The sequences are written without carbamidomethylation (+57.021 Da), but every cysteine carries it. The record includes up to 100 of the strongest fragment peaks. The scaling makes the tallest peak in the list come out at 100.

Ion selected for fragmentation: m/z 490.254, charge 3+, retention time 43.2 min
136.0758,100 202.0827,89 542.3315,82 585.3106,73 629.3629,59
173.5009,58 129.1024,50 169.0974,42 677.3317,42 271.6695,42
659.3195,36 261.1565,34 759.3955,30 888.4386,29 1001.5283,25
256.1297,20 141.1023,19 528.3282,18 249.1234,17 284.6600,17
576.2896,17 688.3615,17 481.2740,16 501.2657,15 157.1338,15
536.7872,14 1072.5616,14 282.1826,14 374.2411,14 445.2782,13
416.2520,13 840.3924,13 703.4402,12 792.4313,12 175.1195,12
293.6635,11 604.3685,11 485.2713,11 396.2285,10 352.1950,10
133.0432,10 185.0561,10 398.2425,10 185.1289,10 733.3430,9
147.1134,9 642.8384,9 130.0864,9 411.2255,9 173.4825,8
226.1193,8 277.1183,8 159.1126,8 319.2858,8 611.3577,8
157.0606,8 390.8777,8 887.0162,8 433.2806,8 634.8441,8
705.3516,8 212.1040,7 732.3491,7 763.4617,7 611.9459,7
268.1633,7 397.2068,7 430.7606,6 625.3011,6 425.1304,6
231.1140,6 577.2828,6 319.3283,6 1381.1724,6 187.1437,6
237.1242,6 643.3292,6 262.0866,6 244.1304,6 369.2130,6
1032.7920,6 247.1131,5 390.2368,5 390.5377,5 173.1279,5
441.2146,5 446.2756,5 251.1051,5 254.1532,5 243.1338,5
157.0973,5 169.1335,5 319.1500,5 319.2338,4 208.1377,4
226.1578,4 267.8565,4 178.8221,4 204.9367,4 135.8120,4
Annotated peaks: 147.1134 = y(1), 261.1565 = y(2), 374.2411 = y(3), 445.2782 = y(4), 542.3315 = y(5), 271.6695 = y(5)++, 629.3629 = y(6), 792.4313 = y(7), 416.2520 = b(4), 677.3317 = b(6), 840.3924 = b(7), 129.1024 = y(1)-H2O, 130.0864 = y(1)-NH3, 244.1304 = y(2)-NH3, 611.3577 = y(6)-H2O, 398.2425 = b(4)-H2O, 659.3195 = b(6)-H2O, 256.1297 = SPA internal, 282.1826 = PAL internal, 369.2130 = SPAL internal, 396.2285 = PALN internal, 133.0432 = imm(C(cam)), 136.0758 = imm(Y)
Best candidate: KSVTCTYSPALNK
Confidence: 0.99
Mods: only the fixed ones | Elemental formula: C63H105N17O21S | Intensity explained: 40% | Backbone bonds with an ion: 8 of 12 | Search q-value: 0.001 | Taxon: Homo sapiens | Observed mass: 1467.740 Da

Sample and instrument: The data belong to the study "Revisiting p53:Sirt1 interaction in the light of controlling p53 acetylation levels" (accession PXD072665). In terms of species, the sample is from Homo sapiens. The study examines how the deacetylase Sirt1 binds and deacetylates the tumor suppressor p53, using recombinant proteins expressed in E. coli. Acetylated and non-acetylated p53 variants (monomeric, dimeric, tetrameric) were incubated with Sirt1 and analysed by native MS, time-resolved deacetylation LC-MS and DSBU cross-linking MS. The sample: material: recombinant acetylated p53 with Sirt1; genotype: p53 wild type (tetrameric), acetylated by p300; treatment: Sirt1 deacetylation with NAD+; time: 0 min after Sirt1 addition; extract: ArgC digest. The method of fragmentation was HCD.